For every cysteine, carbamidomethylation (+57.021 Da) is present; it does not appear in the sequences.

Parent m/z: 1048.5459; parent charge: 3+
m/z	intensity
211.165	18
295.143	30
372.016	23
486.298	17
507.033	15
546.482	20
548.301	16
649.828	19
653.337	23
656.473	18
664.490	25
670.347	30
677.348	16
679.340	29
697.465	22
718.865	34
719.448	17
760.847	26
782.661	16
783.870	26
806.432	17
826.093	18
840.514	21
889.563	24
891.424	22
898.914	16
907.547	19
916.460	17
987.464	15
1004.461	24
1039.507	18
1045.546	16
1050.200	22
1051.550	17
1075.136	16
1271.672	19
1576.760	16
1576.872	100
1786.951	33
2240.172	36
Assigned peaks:
486.298 → b5
548.301 → y5
987.464 → y9-NH3
1051.550 → y20++
1786.951 → y17
Ranking:
#1 TITGIIQDEADLSPIPGASIFVENNSISNK | outside chance
#2 TITGIILDEADQSPIPGASIFVENNSISNK | outside chance
The evidence is split between these peptides.
Precursor neutral mass: 3142.616 Da

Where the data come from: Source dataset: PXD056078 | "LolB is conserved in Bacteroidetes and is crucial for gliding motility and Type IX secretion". Sample: Flavobacterium johnsoniae. Proteolysis was carried out with trypsin. Instrument | timsTOF Pro.